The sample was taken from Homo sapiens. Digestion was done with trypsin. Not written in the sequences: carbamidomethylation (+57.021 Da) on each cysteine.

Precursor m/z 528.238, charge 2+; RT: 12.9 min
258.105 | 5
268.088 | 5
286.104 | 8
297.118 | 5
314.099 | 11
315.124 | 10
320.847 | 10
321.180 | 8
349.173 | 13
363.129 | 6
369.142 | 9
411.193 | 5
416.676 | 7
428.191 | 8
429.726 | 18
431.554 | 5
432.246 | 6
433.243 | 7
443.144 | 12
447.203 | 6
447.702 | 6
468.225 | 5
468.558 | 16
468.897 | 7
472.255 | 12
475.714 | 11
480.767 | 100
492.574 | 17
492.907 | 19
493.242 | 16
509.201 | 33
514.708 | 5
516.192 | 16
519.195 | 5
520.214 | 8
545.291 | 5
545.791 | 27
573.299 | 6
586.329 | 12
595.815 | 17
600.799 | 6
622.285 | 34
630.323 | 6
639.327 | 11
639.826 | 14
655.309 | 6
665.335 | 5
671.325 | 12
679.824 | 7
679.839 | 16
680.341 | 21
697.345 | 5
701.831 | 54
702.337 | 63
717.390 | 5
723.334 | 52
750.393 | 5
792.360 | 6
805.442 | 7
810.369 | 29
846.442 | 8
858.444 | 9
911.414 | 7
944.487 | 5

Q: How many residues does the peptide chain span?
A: 10 amino acid residues.

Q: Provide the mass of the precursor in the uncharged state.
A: Applying (m/z − 1.00728) × 2 yields 1054.461 Da.

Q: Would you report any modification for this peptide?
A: No modification to report.

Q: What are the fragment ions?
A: 315.124 -> b4-H2O | 349.173 -> y3 | 447.203 -> y8-H2O++ | 447.702 -> y8-NH3++ | 509.201 -> y4 | 622.285 -> y5 | 723.334 -> y6 | 792.360 -> y7-H2O | 810.369 -> y7 | 911.414 -> y8

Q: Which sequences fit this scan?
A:
1. GSTSTICSDK 0.99

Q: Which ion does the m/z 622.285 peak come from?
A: The ion y5 accounts for m/z 622.285: the last 5 residues (ICSDK), charge 1+.

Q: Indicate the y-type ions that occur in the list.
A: y3, y4, y5, y6, y7 and y8.

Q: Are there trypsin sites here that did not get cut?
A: Zero missed sites.